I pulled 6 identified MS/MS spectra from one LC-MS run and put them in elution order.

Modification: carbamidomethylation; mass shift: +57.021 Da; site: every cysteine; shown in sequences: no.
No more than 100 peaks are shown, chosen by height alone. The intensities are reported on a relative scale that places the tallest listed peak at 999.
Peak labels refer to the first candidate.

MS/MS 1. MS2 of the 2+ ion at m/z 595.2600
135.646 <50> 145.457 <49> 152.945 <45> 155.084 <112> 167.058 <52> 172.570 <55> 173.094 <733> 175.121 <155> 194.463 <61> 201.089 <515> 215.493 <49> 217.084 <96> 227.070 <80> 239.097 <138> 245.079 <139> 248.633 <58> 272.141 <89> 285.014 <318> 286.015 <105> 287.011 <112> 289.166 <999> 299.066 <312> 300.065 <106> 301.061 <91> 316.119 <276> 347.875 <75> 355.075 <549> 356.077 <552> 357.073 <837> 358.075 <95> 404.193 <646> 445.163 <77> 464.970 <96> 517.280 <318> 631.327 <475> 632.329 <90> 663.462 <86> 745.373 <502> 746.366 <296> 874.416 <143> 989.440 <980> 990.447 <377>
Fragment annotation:
mz,ion
289.166,y(2)
989.440,y(8)
173.094,a(2)
404.193,y(3)
201.089,b(2)
745.373,y(6)
631.327,y(5)
990.447,y(8)+i
517.280,y(4)
316.119,b(3)
175.121,y(1)
874.416,y(7)
245.079,int(ED)
217.084,int(ED-CO)
632.329,y(5)+i
272.141,y(2)-NH3
227.070,int(ED-H2O)
445.163,b(4)
ID: AEDENNIDNR (prob. 0.99)
Chemical formula: C45H72N16O22
Taxon: Homo sapiens

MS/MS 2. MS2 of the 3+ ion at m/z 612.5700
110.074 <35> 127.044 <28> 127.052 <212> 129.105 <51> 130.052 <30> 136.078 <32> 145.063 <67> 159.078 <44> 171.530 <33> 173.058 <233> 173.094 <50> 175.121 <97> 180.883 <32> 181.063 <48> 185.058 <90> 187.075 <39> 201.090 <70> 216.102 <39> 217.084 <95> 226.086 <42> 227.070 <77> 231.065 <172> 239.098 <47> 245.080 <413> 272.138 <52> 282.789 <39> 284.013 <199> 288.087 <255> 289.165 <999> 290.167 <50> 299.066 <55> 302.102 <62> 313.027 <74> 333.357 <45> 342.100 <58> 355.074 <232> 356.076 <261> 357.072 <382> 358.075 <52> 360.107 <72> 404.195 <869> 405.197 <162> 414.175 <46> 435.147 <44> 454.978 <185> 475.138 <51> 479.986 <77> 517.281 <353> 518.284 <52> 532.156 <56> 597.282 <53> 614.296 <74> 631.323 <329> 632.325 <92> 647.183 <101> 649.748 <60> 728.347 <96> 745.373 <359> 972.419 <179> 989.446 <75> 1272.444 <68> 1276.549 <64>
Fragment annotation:
mz,ion
289.165,y(2)
404.195,y(3)
245.080,int(DE)
745.373,y(6)
517.281,y(4)
631.323,y(5)
288.087,b(3)
173.058,b(2)
972.419,y(8)-NH3
231.065,int(DD)
405.197,y(3)+i
647.183,b(6)
175.121,y(1)
728.347,y(6)-NH3
217.084,int(DE-CO)
632.325,y(5)+i
227.070,int(DE-H2O)
989.446,y(8)
614.296,y(5)-NH3
360.107,int(DDE)
201.090,int(AE)
145.063,a(2)
302.102,int(DDA)
342.100,int(DDE-H2O)
532.156,b(5)
272.138,y(2)-NH3
518.284,y(4)+i
475.138,int(DDED)
290.167,y(2)+i
173.094,int(AE-CO)
159.078,int(DA-CO)
187.075,int(DA)
ID: GDDEDDAEDENNIDNR (prob. 0.99)
Chemical formula: C68H102N22O38
Taxon: Homo sapiens

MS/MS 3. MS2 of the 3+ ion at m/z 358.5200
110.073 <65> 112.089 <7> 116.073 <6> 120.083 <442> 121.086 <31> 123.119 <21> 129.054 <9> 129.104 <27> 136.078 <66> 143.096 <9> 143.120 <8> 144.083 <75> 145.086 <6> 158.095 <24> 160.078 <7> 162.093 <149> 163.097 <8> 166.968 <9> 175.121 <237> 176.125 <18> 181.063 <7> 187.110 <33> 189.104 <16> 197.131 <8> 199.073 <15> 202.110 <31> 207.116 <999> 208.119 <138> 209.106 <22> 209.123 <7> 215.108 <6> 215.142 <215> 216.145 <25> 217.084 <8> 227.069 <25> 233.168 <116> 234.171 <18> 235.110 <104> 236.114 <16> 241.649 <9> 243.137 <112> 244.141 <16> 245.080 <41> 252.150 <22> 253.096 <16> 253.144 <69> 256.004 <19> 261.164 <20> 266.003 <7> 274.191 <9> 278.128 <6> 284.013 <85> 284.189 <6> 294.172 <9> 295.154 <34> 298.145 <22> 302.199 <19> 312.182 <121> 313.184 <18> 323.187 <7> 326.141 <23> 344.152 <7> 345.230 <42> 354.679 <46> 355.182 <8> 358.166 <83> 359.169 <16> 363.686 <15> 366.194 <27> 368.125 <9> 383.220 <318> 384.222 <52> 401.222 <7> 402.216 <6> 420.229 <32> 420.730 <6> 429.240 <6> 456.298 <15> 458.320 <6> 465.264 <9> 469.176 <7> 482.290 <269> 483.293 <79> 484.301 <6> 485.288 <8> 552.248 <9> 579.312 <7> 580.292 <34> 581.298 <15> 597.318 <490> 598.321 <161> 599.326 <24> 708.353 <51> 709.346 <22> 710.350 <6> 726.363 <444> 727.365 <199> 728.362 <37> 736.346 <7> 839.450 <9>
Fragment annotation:
mz,ion
207.116,a(2)
597.318,y(5)
726.363,y(6)
120.083,Imm-F
383.220,y(3)
482.290,y(4)
175.121,y(1)
215.142,int(IE-CO)
727.365,y(6)+i
598.321,y(5)+i
208.119,a(2)+i
312.182,y(2)
233.168,int(FI-CO)
243.137,int(IE)
235.110,b(2)
358.166,int(IED)
483.293,y(4)+i
110.073,Imm-H
384.222,y(3)+i
708.353,y(6)-H2O
354.679,y(6)-H2O^2
245.080,int(ED)
728.362,y(6)+2i
580.292,y(5)-NH3
295.154,y(2)-NH3
187.110,int(DV-CO)
420.229,y(7)^2
121.086,Imm-F+i
366.194,y(3)-NH3
216.145,int(IE-CO)+i
227.069,int(ED-H2O)
599.326,y(5)+2i
158.095,y(1)-NH3
326.141,int(EDV-H2O)
209.106,int(AH)
261.164,int(FI)
313.184,y(2)+i
176.125,y(1)+i
234.171,int(FI-CO)+i
236.114,b(2)+i
244.141,int(IE)+i
359.169,int(IED)+i
363.686,y(6)^2
581.298,y(5)-NH3+i
465.264,y(4)-NH3
839.450,y(7)
241.649,y(4)^2
294.172,y(2)-H2O
355.182,y(6)-H2O^2+i
217.084,int(ED-CO)
209.123,a(2)+2i
112.089,Imm-R-NH3
344.152,int(EDV)
579.312,y(5)-H2O
420.730,y(7)^2+i
215.108,int(DV)
ID: SFIEDVAHR (prob. 0.99)
Chemical formula: C47H72N14O15
Taxon: Homo sapiens

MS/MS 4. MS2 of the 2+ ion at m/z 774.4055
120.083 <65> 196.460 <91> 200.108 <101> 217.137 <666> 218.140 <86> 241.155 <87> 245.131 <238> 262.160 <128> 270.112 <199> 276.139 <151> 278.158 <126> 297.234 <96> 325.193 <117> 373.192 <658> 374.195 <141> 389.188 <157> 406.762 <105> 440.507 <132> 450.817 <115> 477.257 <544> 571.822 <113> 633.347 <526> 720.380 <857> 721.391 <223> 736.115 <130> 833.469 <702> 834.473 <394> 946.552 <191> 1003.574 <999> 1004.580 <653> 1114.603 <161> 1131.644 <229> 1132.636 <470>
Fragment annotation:
mz,ion
1003.574,y(10)
720.380,y(7)
833.469,y(8)
217.137,int(PF-CO)
373.192,int(PFQ)
1004.580,y(10)+i
477.257,y(4)
633.347,y(6)
834.473,y(8)+i
245.131,int(PF)
1131.644,y(11)
270.112,b(3)
946.552,y(9)
1114.603,y(11)-NH3
389.188,y(3)-NH3
276.139,int(FQ)
374.195,int(PFQ)+i
278.158,y(2)
200.108,int(AQ)
218.140,int(PF-CO)+i
120.083,Imm-F
ID: GDPFQGLLSGVAQMK (prob. 0.99)
Chemical formula: C68H110N18O21S
Taxon: Homo sapiens

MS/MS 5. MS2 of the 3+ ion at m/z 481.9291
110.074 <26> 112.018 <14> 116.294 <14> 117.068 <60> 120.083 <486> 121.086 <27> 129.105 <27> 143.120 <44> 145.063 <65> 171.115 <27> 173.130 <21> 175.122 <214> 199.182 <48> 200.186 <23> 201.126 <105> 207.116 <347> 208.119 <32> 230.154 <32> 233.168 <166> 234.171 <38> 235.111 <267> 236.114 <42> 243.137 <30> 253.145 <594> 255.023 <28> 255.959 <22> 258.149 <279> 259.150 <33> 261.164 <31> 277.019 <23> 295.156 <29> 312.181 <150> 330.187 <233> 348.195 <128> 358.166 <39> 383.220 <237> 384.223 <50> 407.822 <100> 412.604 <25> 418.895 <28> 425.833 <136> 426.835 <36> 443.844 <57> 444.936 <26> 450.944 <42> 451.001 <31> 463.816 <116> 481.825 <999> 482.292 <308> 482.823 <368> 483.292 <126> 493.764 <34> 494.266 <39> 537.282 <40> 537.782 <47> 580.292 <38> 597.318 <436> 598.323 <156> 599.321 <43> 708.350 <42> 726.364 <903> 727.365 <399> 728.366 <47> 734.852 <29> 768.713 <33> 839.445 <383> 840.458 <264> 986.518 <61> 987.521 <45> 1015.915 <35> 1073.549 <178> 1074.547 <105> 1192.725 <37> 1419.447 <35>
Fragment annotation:
mz,ion
726.364,y(6)
120.083,Imm-F
597.318,y(5)
727.365,y(6)+i
839.445,y(7)
207.116,int(SF-CO)
258.149,b(3)
235.111,int(SF)
383.220,y(3)
330.187,int(LSF-H2O)
175.122,y(1)
1073.549,y(9)
233.168,int(FI-CO)
598.323,y(5)+i
312.181,y(2)
348.195,int(LSF)
1074.547,y(9)+i
201.126,int(LS)
145.063,b(2)
986.518,y(8)
117.068,a(2)
384.223,y(3)+i
537.782,y(9)^2+i
728.366,y(6)+2i
987.521,y(8)+i
143.120,int(GI-CO)
599.321,y(5)+2i
708.350,y(6)-H2O
236.114,int(SF)+i
537.282,y(9)^2
494.266,y(8)^2+i
358.166,int(IED)
234.171,int(FI-CO)+i
580.292,y(5)-NH3
493.764,y(8)^2
259.150,b(3)+i
230.154,a(3)
208.119,int(SF-CO)+i
261.164,int(FI)
243.137,int(IE)
295.156,y(2)-NH3
121.086,Imm-F+i
171.115,int(GI)
110.074,Imm-H
173.130,int(LS-CO)
ID: SGILSFIEDVAHR (prob. 0.99)
Chemical formula: C64H102N18O20
Taxon: Homo sapiens

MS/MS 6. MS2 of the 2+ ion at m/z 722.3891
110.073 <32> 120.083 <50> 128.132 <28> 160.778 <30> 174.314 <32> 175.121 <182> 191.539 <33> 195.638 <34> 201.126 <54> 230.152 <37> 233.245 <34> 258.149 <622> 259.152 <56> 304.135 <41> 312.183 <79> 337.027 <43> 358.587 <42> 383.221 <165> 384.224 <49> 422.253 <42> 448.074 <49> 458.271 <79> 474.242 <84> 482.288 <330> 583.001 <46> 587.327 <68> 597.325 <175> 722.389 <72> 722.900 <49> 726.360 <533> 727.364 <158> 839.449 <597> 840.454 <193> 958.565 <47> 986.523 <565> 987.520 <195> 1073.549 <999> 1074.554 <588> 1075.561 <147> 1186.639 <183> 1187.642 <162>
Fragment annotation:
mz,ion
1073.549,y(9)
258.149,b(3)
839.449,y(7)
1074.554,y(9)+i
986.523,y(8)
726.360,y(6)
482.288,y(4)
987.520,y(8)+i
840.454,y(7)+i
1186.639,y(10)
175.121,y(1)
597.325,y(5)
383.221,y(3)
1187.642,y(10)+i
727.364,y(6)+i
1075.561,y(9)+2i
312.183,y(2)
458.271,b(5)
722.389,parent^2
587.327,b(6)-H2O
259.152,b(3)+i
201.126,int(LS)
120.083,Imm-F
384.224,y(3)+i
230.152,a(3)
110.073,Imm-H
ID: SGILSFIEDVAHR (prob. 0.99)
Chemical formula: C64H102N18O20
Taxon: Homo sapiens

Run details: Source species: Homo sapiens. Precursor fragmentation: HCD.